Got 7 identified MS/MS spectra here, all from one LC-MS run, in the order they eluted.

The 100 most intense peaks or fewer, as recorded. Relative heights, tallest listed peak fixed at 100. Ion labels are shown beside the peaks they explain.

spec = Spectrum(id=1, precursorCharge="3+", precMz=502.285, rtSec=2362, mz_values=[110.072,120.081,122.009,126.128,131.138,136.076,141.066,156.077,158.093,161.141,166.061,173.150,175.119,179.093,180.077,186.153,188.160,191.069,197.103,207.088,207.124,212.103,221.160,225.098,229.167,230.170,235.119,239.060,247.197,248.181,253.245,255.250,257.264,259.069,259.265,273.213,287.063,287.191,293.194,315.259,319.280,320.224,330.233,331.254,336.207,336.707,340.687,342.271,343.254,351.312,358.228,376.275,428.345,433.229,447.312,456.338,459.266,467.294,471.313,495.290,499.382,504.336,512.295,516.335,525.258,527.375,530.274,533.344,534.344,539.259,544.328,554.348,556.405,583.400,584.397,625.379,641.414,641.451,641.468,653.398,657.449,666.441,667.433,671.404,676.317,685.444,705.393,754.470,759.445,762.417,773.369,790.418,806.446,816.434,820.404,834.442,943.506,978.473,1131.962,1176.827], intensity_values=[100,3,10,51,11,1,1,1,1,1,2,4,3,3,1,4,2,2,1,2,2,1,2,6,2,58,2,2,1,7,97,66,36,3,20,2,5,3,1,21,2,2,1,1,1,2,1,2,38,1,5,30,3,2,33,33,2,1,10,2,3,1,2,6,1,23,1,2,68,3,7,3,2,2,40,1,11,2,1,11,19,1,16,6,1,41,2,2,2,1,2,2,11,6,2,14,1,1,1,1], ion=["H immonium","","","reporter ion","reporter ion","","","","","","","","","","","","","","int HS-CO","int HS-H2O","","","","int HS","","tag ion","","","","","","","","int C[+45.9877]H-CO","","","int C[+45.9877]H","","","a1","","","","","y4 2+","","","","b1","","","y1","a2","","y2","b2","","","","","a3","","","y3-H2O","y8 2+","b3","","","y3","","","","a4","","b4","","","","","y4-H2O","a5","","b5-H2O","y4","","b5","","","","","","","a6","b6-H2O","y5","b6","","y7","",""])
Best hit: [+229.1629]-IIAGTC[+45.9877]HSAK[+229.1629]
Assignment confidence: 90%
Measured neutral mass: 1503.833 Da
Probable second peptide in the scan: [TMT6plex]-GALM[Oxidation]LPHYNSR/3 at m/z 501.94, with 175.119 (y1) | 358.228 (b2) | 471.313 (b3) | 539.259 (y4) | 676.317 (y5) | 773.369 (y6)

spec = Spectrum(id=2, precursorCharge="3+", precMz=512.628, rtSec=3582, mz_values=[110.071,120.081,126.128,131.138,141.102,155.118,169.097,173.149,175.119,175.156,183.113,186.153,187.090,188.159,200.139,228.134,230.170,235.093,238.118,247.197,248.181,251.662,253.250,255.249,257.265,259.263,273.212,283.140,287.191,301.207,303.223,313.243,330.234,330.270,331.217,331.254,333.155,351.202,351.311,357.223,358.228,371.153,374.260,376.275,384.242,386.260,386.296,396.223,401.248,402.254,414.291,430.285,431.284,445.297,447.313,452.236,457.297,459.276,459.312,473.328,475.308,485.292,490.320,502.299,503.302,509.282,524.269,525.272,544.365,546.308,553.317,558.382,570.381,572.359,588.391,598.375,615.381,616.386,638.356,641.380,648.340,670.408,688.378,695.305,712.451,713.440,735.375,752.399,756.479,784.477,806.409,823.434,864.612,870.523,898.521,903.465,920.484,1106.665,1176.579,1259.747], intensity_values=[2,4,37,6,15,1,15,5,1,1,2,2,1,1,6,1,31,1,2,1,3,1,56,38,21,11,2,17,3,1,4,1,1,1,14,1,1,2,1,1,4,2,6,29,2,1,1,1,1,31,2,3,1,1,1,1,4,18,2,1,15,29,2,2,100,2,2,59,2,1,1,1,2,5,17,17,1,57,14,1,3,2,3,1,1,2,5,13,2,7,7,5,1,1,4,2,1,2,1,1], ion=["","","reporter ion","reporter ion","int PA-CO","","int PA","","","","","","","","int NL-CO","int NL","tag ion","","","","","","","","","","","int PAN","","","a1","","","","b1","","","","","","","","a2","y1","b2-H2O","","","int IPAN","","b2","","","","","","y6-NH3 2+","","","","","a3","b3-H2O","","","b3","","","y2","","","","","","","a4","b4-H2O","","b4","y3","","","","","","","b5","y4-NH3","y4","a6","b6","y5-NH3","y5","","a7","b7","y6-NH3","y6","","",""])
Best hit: [+229.1629]-TATIPANLC[+45.9877]K[+229.1629]
Assignment confidence: 90%
Measured neutral mass: 1534.862 Da

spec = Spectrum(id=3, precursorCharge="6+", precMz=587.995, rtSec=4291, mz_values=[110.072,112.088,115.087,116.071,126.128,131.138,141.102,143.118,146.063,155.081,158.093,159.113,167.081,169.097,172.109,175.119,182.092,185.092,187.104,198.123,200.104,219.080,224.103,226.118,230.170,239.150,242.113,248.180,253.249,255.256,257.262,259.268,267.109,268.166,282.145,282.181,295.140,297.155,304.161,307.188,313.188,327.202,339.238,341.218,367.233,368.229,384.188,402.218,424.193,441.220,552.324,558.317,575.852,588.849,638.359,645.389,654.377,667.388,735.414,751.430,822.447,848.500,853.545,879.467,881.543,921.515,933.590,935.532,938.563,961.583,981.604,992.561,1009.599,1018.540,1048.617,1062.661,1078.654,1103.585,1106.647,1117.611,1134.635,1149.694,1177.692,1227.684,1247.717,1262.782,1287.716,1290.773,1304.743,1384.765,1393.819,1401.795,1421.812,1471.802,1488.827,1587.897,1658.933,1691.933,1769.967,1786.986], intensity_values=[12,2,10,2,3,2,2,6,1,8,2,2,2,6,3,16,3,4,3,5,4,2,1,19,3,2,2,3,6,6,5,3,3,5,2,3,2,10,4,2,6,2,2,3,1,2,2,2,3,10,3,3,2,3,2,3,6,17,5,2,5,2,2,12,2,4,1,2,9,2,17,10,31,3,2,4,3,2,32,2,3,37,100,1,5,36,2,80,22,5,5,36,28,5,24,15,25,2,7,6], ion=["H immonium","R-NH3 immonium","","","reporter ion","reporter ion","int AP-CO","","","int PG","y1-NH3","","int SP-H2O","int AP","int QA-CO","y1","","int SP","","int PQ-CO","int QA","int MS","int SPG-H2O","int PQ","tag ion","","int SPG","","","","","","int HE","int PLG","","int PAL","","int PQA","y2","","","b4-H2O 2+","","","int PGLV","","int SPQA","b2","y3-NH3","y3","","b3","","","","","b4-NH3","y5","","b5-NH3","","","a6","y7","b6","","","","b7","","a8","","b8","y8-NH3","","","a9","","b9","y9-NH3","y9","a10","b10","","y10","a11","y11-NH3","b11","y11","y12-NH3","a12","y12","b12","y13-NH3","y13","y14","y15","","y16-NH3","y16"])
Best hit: [TMT6plex]-GDRLPLGAPALMMSPQAVSPGLVRPDLLHER
Assignment confidence: 99%
Bonds covered: 22 of 30 | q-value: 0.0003 | Measured neutral mass: 3521.926 Da

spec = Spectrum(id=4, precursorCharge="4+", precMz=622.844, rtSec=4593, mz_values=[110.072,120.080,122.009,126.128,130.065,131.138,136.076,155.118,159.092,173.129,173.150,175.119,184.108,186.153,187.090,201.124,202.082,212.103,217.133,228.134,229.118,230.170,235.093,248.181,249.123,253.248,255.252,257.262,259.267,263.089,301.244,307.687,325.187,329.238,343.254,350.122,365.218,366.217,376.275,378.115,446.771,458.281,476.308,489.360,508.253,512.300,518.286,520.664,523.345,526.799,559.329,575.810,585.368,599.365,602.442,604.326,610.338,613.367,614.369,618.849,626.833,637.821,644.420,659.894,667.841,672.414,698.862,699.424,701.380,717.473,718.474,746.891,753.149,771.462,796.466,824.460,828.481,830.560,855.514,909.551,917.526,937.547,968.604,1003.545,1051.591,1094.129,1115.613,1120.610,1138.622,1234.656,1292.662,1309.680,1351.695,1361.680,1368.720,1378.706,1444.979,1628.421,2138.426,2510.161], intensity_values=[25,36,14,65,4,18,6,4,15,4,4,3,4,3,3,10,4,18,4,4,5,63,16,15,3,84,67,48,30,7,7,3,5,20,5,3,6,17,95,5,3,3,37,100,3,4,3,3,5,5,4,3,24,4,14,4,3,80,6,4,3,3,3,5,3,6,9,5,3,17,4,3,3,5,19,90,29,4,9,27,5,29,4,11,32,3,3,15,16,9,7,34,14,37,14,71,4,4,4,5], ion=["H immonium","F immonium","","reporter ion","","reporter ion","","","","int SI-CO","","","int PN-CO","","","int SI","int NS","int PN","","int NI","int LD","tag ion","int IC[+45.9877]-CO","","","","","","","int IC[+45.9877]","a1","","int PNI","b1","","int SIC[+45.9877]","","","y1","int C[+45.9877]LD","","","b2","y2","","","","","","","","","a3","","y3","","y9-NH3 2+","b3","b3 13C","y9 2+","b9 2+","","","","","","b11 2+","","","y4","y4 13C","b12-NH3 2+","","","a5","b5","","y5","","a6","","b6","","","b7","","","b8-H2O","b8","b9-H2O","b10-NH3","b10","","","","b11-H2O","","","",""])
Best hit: [+229.1629]-VFHPNINSNGSIC[+45.9877]LDILK[+229.1629]
Assignment confidence: 90%
Measured neutral mass: 2487.347 Da

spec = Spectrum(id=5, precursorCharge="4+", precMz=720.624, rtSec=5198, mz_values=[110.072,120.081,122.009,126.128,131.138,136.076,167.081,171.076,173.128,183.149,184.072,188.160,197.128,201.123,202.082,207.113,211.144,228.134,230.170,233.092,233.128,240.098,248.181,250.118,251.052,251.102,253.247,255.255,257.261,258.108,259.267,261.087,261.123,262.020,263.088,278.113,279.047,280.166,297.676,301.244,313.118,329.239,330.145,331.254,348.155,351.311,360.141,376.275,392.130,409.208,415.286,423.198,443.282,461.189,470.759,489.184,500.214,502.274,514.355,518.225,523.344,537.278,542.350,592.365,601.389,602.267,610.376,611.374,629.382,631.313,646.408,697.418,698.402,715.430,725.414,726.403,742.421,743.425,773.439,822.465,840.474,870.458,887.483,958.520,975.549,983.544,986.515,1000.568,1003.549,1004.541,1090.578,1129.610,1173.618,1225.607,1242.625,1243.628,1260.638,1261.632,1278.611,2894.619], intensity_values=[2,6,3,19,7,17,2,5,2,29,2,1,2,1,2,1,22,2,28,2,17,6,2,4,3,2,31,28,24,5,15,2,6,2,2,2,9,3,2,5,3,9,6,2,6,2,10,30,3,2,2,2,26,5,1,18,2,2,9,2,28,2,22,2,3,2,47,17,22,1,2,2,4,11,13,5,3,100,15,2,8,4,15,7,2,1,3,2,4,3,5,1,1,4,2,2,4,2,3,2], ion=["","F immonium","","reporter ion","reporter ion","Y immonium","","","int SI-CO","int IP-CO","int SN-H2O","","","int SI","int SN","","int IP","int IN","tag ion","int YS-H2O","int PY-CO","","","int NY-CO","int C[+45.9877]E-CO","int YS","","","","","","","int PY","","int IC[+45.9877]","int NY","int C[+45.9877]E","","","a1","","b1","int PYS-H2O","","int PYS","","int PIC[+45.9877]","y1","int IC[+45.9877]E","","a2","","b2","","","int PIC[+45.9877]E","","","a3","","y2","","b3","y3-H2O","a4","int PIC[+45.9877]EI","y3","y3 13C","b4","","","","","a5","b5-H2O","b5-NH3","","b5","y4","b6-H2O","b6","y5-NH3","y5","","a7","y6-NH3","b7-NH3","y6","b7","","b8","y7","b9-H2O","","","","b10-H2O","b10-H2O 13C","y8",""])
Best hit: [+229.1629]-VNVSNPYSTSIPIC[+45.9877]EINYSFK[+229.1629]
Assignment confidence: 90%
Measured neutral mass: 2878.467 Da

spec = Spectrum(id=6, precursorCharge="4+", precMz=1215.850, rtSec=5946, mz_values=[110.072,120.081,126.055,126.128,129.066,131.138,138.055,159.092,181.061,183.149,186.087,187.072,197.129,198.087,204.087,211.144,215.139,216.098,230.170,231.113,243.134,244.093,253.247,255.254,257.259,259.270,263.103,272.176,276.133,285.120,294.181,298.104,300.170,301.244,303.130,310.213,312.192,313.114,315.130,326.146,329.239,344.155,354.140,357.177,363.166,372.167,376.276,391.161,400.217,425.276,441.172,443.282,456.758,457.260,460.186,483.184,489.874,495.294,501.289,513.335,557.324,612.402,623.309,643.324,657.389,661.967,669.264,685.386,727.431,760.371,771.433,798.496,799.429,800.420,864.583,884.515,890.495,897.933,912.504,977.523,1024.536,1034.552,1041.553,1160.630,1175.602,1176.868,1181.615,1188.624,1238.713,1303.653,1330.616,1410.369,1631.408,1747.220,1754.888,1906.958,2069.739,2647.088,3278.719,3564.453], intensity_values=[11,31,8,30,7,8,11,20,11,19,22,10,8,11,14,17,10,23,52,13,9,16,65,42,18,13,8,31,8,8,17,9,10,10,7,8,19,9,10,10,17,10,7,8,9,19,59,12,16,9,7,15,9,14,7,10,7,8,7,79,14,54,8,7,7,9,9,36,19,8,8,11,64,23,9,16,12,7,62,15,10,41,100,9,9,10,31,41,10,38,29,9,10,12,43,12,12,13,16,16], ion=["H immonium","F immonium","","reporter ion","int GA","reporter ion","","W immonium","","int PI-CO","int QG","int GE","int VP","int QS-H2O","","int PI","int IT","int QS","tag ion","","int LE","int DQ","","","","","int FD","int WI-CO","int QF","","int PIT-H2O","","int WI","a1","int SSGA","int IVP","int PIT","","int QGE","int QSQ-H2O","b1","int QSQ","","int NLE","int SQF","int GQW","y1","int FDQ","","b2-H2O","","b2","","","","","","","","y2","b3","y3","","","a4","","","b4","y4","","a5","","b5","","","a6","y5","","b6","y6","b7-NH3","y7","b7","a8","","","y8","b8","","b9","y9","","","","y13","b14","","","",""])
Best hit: [+229.1629]-VNNQNLEFDQSQFLSSGAQGEGQWIVPITLC[+45.9877]FGSYDVHK[+229.1629]
Assignment confidence: 90%
Measured neutral mass: 4859.371 Da

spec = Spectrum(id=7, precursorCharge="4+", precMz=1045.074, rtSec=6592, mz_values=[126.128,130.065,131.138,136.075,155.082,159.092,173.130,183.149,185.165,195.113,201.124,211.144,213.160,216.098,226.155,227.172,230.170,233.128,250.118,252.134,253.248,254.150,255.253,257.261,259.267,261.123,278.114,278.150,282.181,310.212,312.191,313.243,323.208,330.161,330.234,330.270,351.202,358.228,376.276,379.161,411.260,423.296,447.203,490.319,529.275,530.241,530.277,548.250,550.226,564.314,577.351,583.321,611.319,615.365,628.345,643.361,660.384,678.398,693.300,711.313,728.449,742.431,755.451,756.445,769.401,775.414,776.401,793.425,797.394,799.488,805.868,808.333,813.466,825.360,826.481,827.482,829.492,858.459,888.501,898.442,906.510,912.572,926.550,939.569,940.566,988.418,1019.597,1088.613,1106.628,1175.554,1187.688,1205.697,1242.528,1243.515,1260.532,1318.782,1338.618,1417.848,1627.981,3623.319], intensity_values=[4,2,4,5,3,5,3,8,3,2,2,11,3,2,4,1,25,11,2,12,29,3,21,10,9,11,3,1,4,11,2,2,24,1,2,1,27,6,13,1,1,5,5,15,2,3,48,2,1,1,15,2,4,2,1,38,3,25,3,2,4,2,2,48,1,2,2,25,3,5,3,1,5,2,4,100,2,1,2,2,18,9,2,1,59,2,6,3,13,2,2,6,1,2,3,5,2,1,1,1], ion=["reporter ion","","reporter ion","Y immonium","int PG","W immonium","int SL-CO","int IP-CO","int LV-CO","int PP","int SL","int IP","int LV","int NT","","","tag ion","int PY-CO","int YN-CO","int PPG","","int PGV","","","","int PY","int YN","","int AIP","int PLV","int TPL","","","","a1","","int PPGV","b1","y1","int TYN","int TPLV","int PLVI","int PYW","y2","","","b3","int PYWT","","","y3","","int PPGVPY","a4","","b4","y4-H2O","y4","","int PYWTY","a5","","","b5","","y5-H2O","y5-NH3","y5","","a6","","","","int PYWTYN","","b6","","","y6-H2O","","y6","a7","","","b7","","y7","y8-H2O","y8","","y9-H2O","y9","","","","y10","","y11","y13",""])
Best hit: [TMT6plex]-QGDLIAIPPGVPYWTYNYGNTPLVIVSLLDTSNK[TMT6plex]
Assignment confidence: 99%
Bonds covered: 18 of 33 | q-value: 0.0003 | Measured neutral mass: 4176.267 Da

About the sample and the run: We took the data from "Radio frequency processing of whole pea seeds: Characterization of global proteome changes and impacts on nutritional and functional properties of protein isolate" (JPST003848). The sample was obtained from Lathyrus oleraceus subsp. oleraceus. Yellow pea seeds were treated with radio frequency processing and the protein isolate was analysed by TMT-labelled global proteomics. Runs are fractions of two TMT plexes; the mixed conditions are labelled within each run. Sample conditions: material: seed protein isolate. The protein sample was treated with trypsin for digestion. For these measurements the instrument was Q Exactive.